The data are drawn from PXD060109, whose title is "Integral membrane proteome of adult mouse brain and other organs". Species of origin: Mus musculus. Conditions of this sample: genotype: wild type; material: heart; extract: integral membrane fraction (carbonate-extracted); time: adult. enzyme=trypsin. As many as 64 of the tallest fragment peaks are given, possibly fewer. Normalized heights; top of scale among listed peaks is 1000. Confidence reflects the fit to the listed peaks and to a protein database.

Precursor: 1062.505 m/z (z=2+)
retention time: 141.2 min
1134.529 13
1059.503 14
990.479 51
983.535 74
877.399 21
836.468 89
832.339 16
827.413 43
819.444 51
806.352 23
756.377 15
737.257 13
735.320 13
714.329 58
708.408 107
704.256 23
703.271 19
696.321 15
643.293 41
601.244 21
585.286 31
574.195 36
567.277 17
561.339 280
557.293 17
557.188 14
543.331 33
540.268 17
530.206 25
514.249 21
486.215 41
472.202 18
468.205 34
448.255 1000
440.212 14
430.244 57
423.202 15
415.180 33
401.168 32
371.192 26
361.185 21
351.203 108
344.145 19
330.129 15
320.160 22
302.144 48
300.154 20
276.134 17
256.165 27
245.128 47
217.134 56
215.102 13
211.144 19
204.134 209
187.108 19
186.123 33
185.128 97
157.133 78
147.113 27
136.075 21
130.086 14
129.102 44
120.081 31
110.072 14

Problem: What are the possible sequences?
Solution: {"ALADDVELYC[Trioxidation]FQFLPFGK": "strong"}

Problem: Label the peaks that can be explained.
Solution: 120.08 immonium F; 129.10 y1-H2O; 130.09 y1-NH3; 136.08 immonium Y; 147.11 y1; 157.13 a2; 185.13 b2; 186.12 y2-H2O; 187.11 y2-NH3; 204.13 y2; 211.14 internal-LP; 215.10 internal-DV; 217.13 internal-PF-CO; 245.13 internal-PF; 256.17 b3; 276.13 internal-FQ; 300.15 internal-LAD; 330.13 internal-DDV; 344.15 internal-DVE; 351.20 y3; 371.19 b4; 401.17 internal-ADDV; 415.18 internal-LADD; 423.20 internal-FQF; 430.24 y4-H2O; 448.26 y4; 468.21 b5-H2O; 486.22 b5; 557.19 internal-ELYC[Trioxidation]; 557.29 a6; 561.34 y5; 567.28 b6-H2O; 574.20 internal-C[Trioxidation]FQF; 585.29 b6; 696.32 b7-H2O; 708.41 y6; 714.33 b7; 819.44 y7-NH3; 827.41 b8; 836.47 y7; 983.54 y8; 990.48 b9; 1134.53 y9